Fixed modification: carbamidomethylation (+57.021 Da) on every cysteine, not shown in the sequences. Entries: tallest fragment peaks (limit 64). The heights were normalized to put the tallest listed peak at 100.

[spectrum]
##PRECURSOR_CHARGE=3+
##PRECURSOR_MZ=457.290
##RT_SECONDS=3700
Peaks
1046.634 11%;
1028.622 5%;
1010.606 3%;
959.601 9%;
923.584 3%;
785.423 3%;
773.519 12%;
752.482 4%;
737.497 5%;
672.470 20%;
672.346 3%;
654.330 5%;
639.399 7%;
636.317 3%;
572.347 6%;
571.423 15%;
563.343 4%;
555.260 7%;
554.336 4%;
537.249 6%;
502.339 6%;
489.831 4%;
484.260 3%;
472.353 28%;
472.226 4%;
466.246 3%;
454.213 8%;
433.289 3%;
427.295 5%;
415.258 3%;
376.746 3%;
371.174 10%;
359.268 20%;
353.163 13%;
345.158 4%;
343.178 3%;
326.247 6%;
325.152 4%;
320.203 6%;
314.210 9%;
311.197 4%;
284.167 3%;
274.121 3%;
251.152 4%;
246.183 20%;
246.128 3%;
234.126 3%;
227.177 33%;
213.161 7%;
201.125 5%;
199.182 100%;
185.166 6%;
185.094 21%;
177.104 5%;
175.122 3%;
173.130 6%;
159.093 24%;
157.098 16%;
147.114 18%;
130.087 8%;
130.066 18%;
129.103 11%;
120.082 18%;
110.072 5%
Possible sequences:
* LIPSWTTVILVK: 99%
Modifications: none
Monoisotopic mass: 1368.8381 Da
Matched intensity: 74%
Protein match: Calcium/calmodulin-dependent protein kinase kinase 1 (CAMKK1, Q8N5S9)
Residues: 440-451
Taxon: Homo sapiens
Residues the ladder does not order: none
Annotated peaks:
y1 147.114
y2 246.183
y3 359.268
y4 472.353
y5 571.423
y6 672.470
y7 773.519
y8 959.601
y9 1046.634
y10^2+ 572.347
b2 227.177
y1-18 129.103
y1-17 130.087
y9-18 1028.622
y10-18^2+ 563.343
a2 199.182
int(PS-28) 157.098
int(TV-28) 173.130
int(PS) 185.094
int(VI-28) 185.166
int(TV) 201.125
int(VI) 213.161
int(SW-28) 246.128
int(SW) 274.121
int(TVI) 314.210
int(VIL) 326.247
int(PSW-18) 353.163
int(PSW) 371.174
int(TTVI) 415.258
int(TVIL) 427.295
int(PSWT) 472.226
int(IPSW) 484.260
imm W 159.093

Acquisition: organism=Homo sapiens. Digestion was done with trypsin. Fragmentation used: HCD.